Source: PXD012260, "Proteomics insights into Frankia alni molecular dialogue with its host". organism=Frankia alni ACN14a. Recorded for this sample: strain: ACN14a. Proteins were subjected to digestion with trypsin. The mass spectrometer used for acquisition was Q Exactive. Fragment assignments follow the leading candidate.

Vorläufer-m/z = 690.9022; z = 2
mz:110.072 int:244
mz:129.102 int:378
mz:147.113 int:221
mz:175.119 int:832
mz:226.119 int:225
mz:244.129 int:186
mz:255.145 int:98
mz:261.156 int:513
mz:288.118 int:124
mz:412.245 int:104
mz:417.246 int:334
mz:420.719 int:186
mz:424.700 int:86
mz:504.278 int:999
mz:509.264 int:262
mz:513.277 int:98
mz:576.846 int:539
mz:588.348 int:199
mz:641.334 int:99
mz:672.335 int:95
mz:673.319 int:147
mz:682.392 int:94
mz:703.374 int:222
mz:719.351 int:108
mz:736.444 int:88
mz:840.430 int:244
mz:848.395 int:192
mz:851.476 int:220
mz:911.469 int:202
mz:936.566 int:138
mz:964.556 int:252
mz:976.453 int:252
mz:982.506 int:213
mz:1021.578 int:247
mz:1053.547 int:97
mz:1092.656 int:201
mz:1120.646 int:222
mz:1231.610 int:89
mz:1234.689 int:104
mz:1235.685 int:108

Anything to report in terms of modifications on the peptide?
No, nothing to report.

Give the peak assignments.
129.102 (y1-H2O+), 147.113 (y1+), 244.129 (y2-NH3+), 261.156 (y2+), 417.246 (y4+), 513.277 (b5+), 576.846 (y11++), 641.334 (b6+), 682.392 (precursor-NH3++), 851.476 (b8+), 936.566 (a9+), 964.556 (b9+), 1021.578 (b10+), 1092.656 (a11+), 1120.646 (b11+), 1234.689 (b12+), 1235.685 (b12+ isotope)

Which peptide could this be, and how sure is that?
IDAGRQPLIGVNK (almost certain)

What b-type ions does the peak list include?
b5, b6, b8, b9, b10, b11 and b12.